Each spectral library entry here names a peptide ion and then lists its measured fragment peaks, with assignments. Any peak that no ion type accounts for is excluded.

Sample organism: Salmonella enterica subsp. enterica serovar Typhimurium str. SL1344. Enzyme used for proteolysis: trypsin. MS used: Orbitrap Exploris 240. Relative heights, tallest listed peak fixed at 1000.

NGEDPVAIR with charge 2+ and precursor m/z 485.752
555.361 / 1000 y5, 670.385 / 298 y6, 175.120 / 100 y1, 278.184 / 90 y5++, 359.241 / 86 y3
301.115 / 81 b3, 172.071 / 81 b2, 856.453 / 72 y8, 458.307 / 63 y4, 144.076 / 44 a2
284.089 / 44 b3-NH3, 155.045 / 40 b2-NH3
Conf.: 0.99

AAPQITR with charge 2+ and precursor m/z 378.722
614.364 / 1000 y5, 517.311 / 333 y4, 389.250 / 237 y3, 299.170 / 128 y5-NH3++, 143.082 / 80 b2
Conf.: 0.95